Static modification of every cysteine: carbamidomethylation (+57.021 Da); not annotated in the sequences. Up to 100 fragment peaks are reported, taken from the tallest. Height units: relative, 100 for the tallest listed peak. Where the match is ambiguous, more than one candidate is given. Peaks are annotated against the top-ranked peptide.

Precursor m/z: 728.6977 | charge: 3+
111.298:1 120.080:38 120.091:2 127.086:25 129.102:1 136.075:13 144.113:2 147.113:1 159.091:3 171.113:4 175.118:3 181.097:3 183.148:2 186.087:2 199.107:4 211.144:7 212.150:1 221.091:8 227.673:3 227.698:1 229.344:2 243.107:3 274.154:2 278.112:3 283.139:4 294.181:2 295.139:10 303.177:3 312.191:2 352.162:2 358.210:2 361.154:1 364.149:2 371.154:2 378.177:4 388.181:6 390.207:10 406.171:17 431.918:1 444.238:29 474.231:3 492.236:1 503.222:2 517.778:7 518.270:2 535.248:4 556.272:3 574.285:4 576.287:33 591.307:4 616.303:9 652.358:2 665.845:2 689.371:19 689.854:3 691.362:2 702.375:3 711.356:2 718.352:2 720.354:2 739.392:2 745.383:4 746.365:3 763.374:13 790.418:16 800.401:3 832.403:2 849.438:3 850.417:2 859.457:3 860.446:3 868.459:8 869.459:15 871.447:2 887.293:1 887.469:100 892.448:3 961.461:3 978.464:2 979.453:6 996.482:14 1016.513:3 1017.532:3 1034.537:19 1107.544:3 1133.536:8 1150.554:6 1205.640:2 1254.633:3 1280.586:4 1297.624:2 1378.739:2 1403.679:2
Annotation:
120.080,F immonium
136.075,Y immonium
159.091,W immonium
171.113,internal PT-CO
175.118,y1
181.097,internal PT-H2O
183.148,internal PL-CO
186.087,internal GQ
199.107,internal PT
211.144,internal PL
221.091,b2
243.107,internal GGQ
278.112,b3
283.139,internal GQP
294.181,internal PTL-H2O
303.177,y3
312.191,internal PTL
358.210,internal PLF
364.149,internal FSE
378.177,a4
388.181,internal SEK(carb)
390.207,y4
406.171,b4
444.238,y8^2
503.222,b5
535.248,internal FSEK(carb)
574.285,internal PLFSE
576.287,y5
616.303,b6
689.371,y6
711.356,y12^2
745.383,internal PLFSEK(carb)
763.374,b7
790.418,y7
832.403,b8-H2O
869.459,y8-H2O
887.469,y8
961.461,b17-NH3^2
979.453,b9
996.482,b18-H2O^2
1034.537,y9
1150.554,b10
1205.640,y10
1280.586,b11-NH3
1297.624,b11
Peptide candidates:
#1 YGGQPLFSEK(carb)FPTLWSGAR, very likely
Modified residues: carbamylation on K10 | Molecular formula: C102H146N26O28 | Matched intensity: 75% | Bonds covered: 15 of 18 | Source protein: Heterogeneous nuclear ribonucleoprotein U-like protein 2 (HNRNPUL2, Q1KMD3) | Location: 264-282 | Taxon: Homo sapiens | Precursor neutral mass: 2183.071 Da | Stretches of unproven order: Y1-G2, S8-E9, G17-A18

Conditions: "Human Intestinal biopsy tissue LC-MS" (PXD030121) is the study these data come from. Sample origin: Homo sapiens. Proteomic analysis of colon biopsy tissue from ulcerative colitis patients, comparing responders and non-responders to infliximab, and severe versus mild disease without infliximab history. The aim is to identify candidate drug targets and predictors of non-response to infliximab. Sample details: material: colon biopsy tissue; clinical group: severe ulcerative colitis; treatment: none (no infliximab history). The enzyme used for digestion was trypsin. Instrument = Orbitrap Exploris 480; fragmentation = HCD.